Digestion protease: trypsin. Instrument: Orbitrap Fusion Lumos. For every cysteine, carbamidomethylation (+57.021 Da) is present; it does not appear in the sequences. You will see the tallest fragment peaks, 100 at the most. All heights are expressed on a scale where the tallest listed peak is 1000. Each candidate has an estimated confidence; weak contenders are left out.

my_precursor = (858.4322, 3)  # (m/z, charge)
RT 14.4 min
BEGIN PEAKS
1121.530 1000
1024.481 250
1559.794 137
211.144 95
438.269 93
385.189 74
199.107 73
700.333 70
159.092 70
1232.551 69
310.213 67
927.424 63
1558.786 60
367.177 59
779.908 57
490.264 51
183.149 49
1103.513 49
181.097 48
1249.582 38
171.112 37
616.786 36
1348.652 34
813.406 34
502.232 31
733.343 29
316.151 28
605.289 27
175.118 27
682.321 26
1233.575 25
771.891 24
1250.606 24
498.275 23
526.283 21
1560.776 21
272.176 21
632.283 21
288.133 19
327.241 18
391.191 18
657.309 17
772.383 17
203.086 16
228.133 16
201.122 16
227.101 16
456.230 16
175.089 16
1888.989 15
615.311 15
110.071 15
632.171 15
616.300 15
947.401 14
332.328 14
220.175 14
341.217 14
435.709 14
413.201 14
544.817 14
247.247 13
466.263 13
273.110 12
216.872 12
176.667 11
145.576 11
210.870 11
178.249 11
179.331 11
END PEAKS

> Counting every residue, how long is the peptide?
23 residues in total.

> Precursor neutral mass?
2572.275 Da, obtained as 3 × (m/z − 1.00728).

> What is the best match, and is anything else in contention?
MAPTWLSDIPLVQPPGHQDVSER (very high)

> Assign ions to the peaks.
H immonium 110.071
W immonium 159.092
PT-CO internal 171.112
a2 175.089
y1 175.118
PT-H2O internal 181.097
IP-CO internal 183.149
PT internal 199.107
LS internal 201.122
b2 203.086
IP internal 211.144
VQ internal 228.133
TW internal 288.133
PLV internal 310.213
LSD internal 316.151
LVQ internal 341.217
y6^2+ 367.177
PTW internal 385.189
y3 391.191
SDIP internal 413.201
y7^2+ 435.709
PLVQ internal 438.269
y4 490.264
WLSD internal 502.232
y5 605.289
y11-H2O^2+ 616.300
y11-NH3^2+ 616.786
PTWLSD internal 700.333
y6 733.343
y14^2+ 779.908
y8 927.424
y9 1024.481
y10-H2O 1103.513
y10 1121.530
y11-NH3 1232.551
y11 1249.582
y12 1348.652
y14 1558.786

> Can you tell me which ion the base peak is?
You are looking at y10 at m/z 1121.530, which corresponds to the last 10 residues (PPGHQDVSER), charge 1+.